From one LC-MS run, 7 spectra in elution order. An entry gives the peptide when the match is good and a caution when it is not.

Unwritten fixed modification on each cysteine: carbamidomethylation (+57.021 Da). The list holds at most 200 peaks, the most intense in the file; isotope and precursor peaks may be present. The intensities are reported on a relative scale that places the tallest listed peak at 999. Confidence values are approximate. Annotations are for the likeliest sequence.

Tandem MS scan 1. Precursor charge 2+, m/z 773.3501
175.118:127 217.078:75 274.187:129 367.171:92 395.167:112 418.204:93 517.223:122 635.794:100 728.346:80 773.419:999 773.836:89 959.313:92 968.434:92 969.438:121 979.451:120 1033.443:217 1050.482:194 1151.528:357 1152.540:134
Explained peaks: 1151.528 y10, 1050.482 y9, 1152.540 y10 isotope, 175.118 y1, 979.451 y8, 395.167 b4, 635.794 y11-H2O++, 367.171 a4
Potential peptides:
* ADAHTAEEQAAEFR	0.90
Mods: none | Elemental formula: C64H96N20O25 | Organism: Cupriavidus metallidurans

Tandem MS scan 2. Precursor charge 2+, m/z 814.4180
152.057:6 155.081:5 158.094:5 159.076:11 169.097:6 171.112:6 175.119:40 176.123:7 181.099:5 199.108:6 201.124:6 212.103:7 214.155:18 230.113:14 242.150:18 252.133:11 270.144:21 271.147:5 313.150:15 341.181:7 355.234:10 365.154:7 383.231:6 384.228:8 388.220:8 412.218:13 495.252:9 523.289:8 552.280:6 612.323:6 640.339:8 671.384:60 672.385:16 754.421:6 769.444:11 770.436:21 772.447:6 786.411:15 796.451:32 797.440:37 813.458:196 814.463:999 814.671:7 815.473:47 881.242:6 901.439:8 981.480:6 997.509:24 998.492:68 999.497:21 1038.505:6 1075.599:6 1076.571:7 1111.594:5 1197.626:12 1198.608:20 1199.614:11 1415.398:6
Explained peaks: 998.492 y9, 671.384 y6, 175.119 y1, 999.497 y9 isotope, 1198.608 y11, 672.385 y6 isotope, 313.150 b4-H2O, 786.411 y7, 230.113 b3, 412.218 b5-H2O, 1199.614 y11 isotope, 159.076 b2, 640.339 y12-H2O++, 901.439 y8, 212.103 b3-H2O, 176.123 y1 isotope, 201.124 int(TV), 171.112 int(PT-CO), 199.108 int(PT), 181.099 int(PT-H2O), 158.094 y1-NH3
Potential peptides:
* TGATVSLPN[Deamidated]DPTNLAR	0.99
Mods: deamidation on N9 | Elemental formula: C68H114N20O26 | Organism: Cupriavidus metallidurans

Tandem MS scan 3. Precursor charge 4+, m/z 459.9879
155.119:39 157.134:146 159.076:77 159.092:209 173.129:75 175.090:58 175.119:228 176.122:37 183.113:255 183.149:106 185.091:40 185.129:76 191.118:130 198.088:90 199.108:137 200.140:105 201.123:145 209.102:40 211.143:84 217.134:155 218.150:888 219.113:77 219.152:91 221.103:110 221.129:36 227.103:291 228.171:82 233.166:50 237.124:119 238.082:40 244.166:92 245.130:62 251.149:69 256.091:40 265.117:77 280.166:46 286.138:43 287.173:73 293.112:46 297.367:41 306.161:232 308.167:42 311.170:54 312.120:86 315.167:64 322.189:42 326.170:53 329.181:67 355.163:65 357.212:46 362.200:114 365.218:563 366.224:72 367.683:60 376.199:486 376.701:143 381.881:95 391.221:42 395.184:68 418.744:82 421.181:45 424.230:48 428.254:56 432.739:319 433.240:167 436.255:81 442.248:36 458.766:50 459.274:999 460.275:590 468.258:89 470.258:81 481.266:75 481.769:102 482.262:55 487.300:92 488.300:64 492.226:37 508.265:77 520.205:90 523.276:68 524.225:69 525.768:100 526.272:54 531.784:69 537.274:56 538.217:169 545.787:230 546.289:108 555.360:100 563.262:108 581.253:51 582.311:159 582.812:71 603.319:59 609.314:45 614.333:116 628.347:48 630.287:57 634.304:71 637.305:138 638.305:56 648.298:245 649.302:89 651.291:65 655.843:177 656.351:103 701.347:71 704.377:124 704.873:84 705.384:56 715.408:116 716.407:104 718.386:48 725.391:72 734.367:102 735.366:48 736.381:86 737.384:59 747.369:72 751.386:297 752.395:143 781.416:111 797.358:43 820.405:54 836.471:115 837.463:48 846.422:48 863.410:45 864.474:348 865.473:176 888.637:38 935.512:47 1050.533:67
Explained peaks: 218.150 y2, 365.218 y3, 376.199 b6++, 864.474 b7, 432.739 b7++, 751.386 b6, 227.103 int(PE), 183.113 y3++, 648.298 y6, 545.787 b9++, 159.092 W immonium, 865.473 b7 isotope, 538.217 int(PEVD[Dehydrated]D), 433.240 b7++ isotope, 201.123 y2-NH3, 376.701 b6++ isotope, 752.395 b6 isotope, 199.108 int(PE-CO), 191.118 int(AF-CO), 614.333 b5, 546.289 b9++ isotope, 200.140 y2-H2O, 734.367 b6-NH3, 219.152 y2 isotope, 649.302 y6 isotope, 312.120 int(VD[Dehydrated]D), 211.143 b2-NH3, 228.171 b2, 436.255 y4, 508.265 int(WAHL), 219.113 int(AF), 481.266 b8++, 366.224 y3 isotope, 747.369 y7, 701.347 b12++, 251.149 int(HL), 524.225 int(EWAH), 395.184 int(WAH), 367.683 b6-NH3++, 630.287 y6-H2O, 537.274 b9-NH3++, 326.170 int(PEV), 735.366 b6-NH3 isotope, 424.230 b7-NH3++, 357.212 b3, 322.189 int(AHL), 209.102 int(AH)
Potential peptides:
* KVEWAHLPEVD[Dehydrated]DAFAK	0.45
* KVEWAHLPEVDD[Dehydrated]AFAK	0.45
The doubt is over which residue is modified.
Organism: Cupriavidus metallidurans

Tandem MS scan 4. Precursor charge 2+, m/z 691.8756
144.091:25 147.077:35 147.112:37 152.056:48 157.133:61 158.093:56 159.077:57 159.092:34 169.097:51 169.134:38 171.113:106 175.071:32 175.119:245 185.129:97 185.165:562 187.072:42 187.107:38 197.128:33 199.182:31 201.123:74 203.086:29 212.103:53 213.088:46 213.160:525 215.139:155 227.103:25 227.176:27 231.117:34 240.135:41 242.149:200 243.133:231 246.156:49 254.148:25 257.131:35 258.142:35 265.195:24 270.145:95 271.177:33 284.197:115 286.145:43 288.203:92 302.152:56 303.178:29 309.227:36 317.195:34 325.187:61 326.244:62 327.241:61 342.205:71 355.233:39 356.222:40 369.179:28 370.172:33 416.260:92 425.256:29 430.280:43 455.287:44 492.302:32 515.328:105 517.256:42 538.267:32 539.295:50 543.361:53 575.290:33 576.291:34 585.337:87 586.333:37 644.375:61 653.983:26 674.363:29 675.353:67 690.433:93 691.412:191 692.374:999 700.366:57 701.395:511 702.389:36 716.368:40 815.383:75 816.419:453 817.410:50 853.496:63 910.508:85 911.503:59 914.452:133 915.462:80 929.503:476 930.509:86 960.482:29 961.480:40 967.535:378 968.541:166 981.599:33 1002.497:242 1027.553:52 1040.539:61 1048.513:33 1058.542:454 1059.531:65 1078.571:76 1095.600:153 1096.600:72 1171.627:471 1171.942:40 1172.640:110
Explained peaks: 967.535 y9, 175.119 y1, 968.541 y9 isotope, 1095.600 y10, 270.145 b3-H2O, 910.508 y8, 1078.571 y10-NH3, 1096.600 y10 isotope, 853.496 y7, 158.093 y1-NH3, 543.361 y5, 246.156 y2, 430.280 y4, 147.077 a2, 317.195 y3, 175.071 b2
Potential peptides:
* SSLQGGYFILAAR	0.99
Mods: none | Elemental formula: C63H99N17O18 | Organism: Cupriavidus metallidurans

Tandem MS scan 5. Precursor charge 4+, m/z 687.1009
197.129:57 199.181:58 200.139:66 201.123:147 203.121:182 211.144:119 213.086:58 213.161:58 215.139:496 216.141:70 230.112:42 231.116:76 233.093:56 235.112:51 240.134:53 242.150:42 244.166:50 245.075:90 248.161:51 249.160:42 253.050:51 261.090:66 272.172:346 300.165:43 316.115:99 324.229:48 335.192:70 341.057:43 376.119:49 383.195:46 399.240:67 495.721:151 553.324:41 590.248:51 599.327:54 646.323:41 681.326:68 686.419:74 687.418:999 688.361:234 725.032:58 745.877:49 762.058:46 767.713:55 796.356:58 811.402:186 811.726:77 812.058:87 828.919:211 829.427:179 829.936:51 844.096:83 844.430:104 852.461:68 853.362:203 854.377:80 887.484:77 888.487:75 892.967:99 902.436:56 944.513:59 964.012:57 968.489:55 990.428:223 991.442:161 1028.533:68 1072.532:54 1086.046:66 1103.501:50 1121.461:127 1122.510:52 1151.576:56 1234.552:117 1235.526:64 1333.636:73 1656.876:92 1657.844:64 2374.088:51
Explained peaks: 215.139 b2, 990.428 y9, 828.919 y15++, 853.362 y8, 203.121 int(VM-CO), 829.427 y15++ isotope, 495.721 y9++, 1121.461 y10, 211.144 int(PL), 1234.552 y11, 844.430 y23+++ isotope, 316.115 int(DEA), 892.967 y16++, 1656.876 y15, 245.075 int(ED), 844.096 y23+++, 231.116 int(VM), 1333.636 y12, 216.141 b2 isotope, 335.192 y3, 1028.533 y19++, 681.326 y6, 200.139 int(AK), 1086.046 y20++, 261.090 int(ME), 213.161 int(LV), 796.356 y7, 964.012 y18++, 197.129 b2-H2O, 248.161 y2, 376.119 int(MED), 324.229 int(PLI)
Potential peptides:
* TLVMEDEAAKPLIVLMHGDCSVSTK via the M+1 peak	0.99
Mods: only the fixed ones | Elemental formula: C117H198N30O39S3 | Organism: Cupriavidus metallidurans

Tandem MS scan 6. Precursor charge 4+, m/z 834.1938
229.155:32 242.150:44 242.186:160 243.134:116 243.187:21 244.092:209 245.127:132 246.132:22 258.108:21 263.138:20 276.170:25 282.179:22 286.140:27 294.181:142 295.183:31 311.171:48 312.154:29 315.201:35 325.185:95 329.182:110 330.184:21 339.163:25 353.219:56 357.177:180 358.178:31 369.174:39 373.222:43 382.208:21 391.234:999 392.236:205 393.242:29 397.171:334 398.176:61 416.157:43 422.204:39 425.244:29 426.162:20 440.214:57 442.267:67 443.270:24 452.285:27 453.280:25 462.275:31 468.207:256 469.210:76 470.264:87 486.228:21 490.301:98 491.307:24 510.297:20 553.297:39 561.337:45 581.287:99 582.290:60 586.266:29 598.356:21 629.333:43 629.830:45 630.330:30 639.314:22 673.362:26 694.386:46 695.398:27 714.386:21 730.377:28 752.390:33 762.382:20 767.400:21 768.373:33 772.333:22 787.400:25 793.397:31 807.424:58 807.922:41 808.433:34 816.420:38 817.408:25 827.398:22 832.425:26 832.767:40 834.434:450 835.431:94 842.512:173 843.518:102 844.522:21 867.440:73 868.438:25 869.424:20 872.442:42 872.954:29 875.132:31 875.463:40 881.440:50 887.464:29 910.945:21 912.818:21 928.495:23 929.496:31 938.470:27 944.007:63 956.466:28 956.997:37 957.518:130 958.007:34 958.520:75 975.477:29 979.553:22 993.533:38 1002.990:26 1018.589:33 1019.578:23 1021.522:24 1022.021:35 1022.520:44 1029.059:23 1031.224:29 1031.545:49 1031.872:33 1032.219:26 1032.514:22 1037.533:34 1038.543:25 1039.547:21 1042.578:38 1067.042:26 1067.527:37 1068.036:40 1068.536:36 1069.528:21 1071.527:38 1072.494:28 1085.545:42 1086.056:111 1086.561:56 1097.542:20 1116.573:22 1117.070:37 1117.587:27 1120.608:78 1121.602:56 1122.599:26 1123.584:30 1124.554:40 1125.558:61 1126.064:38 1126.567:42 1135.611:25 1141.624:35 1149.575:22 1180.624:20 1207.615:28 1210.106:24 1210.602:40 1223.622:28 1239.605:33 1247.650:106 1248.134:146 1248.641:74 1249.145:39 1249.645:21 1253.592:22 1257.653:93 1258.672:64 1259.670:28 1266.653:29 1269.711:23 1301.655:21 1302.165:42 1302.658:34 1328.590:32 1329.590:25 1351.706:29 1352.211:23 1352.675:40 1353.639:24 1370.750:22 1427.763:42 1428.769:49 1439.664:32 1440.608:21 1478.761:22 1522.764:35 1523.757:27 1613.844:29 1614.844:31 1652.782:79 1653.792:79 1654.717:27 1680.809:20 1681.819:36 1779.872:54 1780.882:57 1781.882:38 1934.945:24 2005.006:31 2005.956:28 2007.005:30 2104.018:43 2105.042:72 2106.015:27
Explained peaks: 391.234 y3, 397.171 b4-H2O, 468.207 b5-H2O, 244.092 int(N[Deamidated]GA), 392.236 y3 isotope, 357.177 int(LN[Deamidated]GA), 842.512 y8, 242.186 int(LK), 294.181 y2, 245.127 int(PF), 243.134 b2, 1247.650 y23++, 843.518 y8 isotope, 581.287 b6-H2O, 490.301 y4, 325.185 int(PVQ), 1257.653 y11, 470.264 y9-H2O++, 1120.608 y10, 469.210 b5-H2O isotope, 398.176 b4-H2O isotope, 582.290 int(PVQGAE), 807.424 y14++, 1121.602 y10 isotope, 353.219 int(PALA), 1428.769 y13 isotope, 629.830 y11++ isotope, 561.337 y5, 242.150 int(GAI), 1022.520 y18++ 2nd isotope, 416.157 int(HYD), 629.333 y11++, 373.222 y3-H2O, 1427.763 y13, 1085.545 y20++, 807.922 y14++ isotope, 956.997 y17++, 1022.021 y18++ isotope, 1018.589 b10-H2O, 358.178 int(LN[Deamidated]GA) isotope, 1614.844 y14 isotope, 295.183 y2 isotope, 630.330 y11++ 2nd isotope, 393.242 y3 2nd isotope, 1613.844 y14, 1031.224 y29+++, 286.140 int(LN[Deamidated]G), 452.285 int(PALAV), 1122.599 y10 2nd isotope, 276.170 y2-H2O, 453.280 int(KPVQ), 1021.522 y18++, 491.307 y4 isotope, 928.495 y16++, 1019.578 b10-NH3, 282.179 int(PAL), 1149.575 y21++, 1370.750 y12, 246.132 int(PF) isotope, 243.187 int(LK) isotope, 258.108 int(GAE), 844.522 y8 2nd isotope, 714.386 y13++, 382.208 int(PVQG), 510.297 b10-NH3++
Potential peptides:
* ELN[Deamidated]GAILKPVQGAEGLEWGLHYDPALAVPFK	0.75

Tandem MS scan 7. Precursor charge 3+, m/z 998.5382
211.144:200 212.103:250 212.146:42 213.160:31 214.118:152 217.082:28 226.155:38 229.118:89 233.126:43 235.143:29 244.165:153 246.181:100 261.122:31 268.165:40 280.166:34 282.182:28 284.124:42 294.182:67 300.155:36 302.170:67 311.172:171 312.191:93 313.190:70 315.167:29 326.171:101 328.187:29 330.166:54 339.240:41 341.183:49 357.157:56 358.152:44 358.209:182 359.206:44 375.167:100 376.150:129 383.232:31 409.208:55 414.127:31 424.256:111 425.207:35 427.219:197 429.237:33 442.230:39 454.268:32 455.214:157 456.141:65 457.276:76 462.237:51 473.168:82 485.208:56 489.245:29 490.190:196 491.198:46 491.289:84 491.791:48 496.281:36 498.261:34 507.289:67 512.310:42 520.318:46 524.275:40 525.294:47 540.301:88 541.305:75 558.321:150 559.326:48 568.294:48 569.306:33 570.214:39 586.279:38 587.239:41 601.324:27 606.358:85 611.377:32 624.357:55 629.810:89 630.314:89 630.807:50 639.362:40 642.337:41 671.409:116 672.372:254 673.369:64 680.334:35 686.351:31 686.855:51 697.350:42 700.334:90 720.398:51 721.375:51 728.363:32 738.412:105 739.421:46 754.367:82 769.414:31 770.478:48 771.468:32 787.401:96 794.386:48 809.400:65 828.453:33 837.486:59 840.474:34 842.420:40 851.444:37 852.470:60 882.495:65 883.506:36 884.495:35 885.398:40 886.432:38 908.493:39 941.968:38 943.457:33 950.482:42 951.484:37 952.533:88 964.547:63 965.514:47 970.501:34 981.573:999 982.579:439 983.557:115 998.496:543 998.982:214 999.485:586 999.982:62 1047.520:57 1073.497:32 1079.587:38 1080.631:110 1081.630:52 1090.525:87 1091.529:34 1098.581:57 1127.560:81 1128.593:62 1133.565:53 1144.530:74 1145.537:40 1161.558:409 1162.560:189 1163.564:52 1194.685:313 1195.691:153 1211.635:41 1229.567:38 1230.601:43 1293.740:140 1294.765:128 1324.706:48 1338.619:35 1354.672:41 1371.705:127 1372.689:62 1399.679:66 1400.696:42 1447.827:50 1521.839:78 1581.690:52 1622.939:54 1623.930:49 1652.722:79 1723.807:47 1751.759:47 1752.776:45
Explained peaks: 981.573 y9, 982.579 y9 isotope, 1161.558 b10, 1194.685 y11, 672.372 int(PIKDFA), 212.103 b2, 211.144 int(PI), 427.219 int(PITN[Deamidated]), 490.190 b4, 1162.560 b10 isotope, 358.209 y3, 311.172 int(NVP), 244.165 y2, 1195.691 y11 isotope, 214.118 int(VN), 558.321 y5, 1293.740 y12, 376.150 int(PYD), 1371.705 b12, 671.409 y6, 424.256 int(PNVL), 1080.631 y10, 326.171 int(DPI), 375.167 b3, 312.191 int(PIT), 700.334 b6, 229.118 int(N[Deamidated]L), 630.314 b11++ isotope, 629.810 b11++, 952.533 y18++, 540.301 int(PITN[Deamidated]L), 1090.525 b9, 491.289 y9++, 473.168 b4-NH3, 1521.839 y14, 457.276 y4, 1144.530 b10-NH3, 294.182 int(PIT-H2O), 673.369 int(PIKDFA) isotope, 964.547 y9-NH3, 357.157 b3-H2O, 1622.939 y15, 330.166 int(ITN[Deamidated]), 1133.565 a10, 1163.564 b10 2nd isotope, 1081.630 y10 isotope, 462.237 int(KDFA), 686.855 b12++ isotope, 341.183 y3-NH3, 1623.930 y15 isotope, 559.326 y5 isotope, 794.386 b14++, 491.791 y9++ isotope, 770.478 y7, 233.126 int(PY-CO), 212.146 int(PI) isotope, 1354.672 b12-NH3, 587.239 b5, 339.240 int(PIK), 842.420 b15-NH3++, 1145.537 b10-NH3 isotope, 442.230 int(N[Deamidated]LVN), 570.214 b5-NH3, 226.155 y2-H2O, 1091.529 b9 isotope, 943.457 b8, 429.237 int(TN[Deamidated]LV), 1073.497 b9-NH3, 728.363 b13-NH3++, 454.268 int(DPIK), 261.122 int(PY), 686.351 b12++, 383.232 int(APIT), 213.160 int(LV), 315.167 int(TVN), 328.187 int(N[Deamidated]LV), 282.182 int(API), 217.082 int(TN[Deamidated])
Potential peptides:
* NPYDPIKDFAPITN[Deamidated]LVNVPNVLTVNPK	0.95
Mods: deamidation on N14 | Elemental formula: C138H217N33O41 | Organism: Cupriavidus metallidurans

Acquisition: Sample species: Cupriavidus metallidurans CH34. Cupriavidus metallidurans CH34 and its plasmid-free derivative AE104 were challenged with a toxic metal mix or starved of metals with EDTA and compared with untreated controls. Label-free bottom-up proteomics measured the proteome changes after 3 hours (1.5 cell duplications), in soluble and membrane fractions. The sample: medium: Tris-buffered mineral salt medium with sodium gluconate. The protein sample was treated with trypsin for digestion. Tandem mass spectra were obtained on Orbitrap Exploris 480 by means of HCD fragmentation.